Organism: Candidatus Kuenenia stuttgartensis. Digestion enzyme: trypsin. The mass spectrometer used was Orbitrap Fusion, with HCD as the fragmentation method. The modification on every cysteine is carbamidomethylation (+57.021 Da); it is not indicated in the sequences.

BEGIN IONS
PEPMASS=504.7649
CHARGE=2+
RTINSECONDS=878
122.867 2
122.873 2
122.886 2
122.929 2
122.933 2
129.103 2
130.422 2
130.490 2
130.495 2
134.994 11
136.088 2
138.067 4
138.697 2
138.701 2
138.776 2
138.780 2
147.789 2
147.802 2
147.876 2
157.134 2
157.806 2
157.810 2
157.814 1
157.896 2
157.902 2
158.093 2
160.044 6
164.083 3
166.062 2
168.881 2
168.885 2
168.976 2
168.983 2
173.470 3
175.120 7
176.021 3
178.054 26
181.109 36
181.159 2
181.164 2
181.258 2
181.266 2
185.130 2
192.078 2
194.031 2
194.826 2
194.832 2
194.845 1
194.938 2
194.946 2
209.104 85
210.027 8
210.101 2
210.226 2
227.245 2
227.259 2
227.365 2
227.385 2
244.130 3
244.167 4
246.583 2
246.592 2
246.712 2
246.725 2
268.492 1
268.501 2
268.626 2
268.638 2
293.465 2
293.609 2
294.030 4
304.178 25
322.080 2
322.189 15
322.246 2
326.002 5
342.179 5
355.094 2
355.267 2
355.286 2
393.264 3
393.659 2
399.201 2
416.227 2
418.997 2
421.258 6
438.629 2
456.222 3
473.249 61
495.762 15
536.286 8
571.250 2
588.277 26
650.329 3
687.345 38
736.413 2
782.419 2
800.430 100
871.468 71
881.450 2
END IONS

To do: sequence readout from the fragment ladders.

From precursor m/z 504.7649 and charge 2+, the neutral mass comes to 1007.515 Da.

Take water plus a proton (19.018) as the start and read the y series from the C-terminus:
y1 175.120: +156.102 = R
y ion 416.227: +241.107 = a stretch that the mass alone does not identify
y ion 473.249: +57.022 = G
y ion 588.277: +115.028 = D
y ion 687.345: +99.068 = V
y ion 800.430: +113.085 = L/I
y ion 871.468: +71.038 = A
Step from the last y ion to MH+: 137.05 = H

From the N-terminus, the b series, with one proton (1.007) as its origin:
b2 209.104: +208.097 = a gap (could be A + H, in either order)
b3 322.189: +113.085 = L/I
b4 421.258: +99.069 = V
b5 536.286: +115.028 = D
b ion 650.329: +114.043 = a gap consistent with N, or G + G
Subtracting water and the last b ion from MH+: 340.18 = a stretch that the mass alone does not identify

From b 650.329, y 416.227 and the neutral mass: 57.03 = G
From b 650.329, y 175.120 and the neutral mass: 184.08 = a gap (could be P + S, in either order)

So far the sequence reads HALVDGG[184.08 Da]R, with masses in place of the unread parts. L stands for leucine or isoleucine, which have the same mass.

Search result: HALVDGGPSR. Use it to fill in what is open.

184.08: PS, 184.085 by calculation
The whole peptide comes to 1007.515 Da, against 1007.515 measured.

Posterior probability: 0.99
Matched peaks: {"175.120": "y1", "416.227": "y4", "473.249": "y5", "588.277": "y6", "687.345": "y7", "800.430": "y8", "871.468": "y9", "209.104": "b2", "322.189": "b3", "421.258": "b4", "536.286": "b5", "650.329": "b7", "158.093": "y1-NH3", "342.179": "y3-NH3", "399.201": "y4-NH3", "456.222": "y5-NH3", "571.250": "y6-NH3", "782.419": "y8-H2O", "304.178": "b3-H2O", "181.109": "a2", "393.264": "a4", "495.762": "parent-H2O²⁺", "157.134": "int. AL-CO", "185.130": "int. AL"}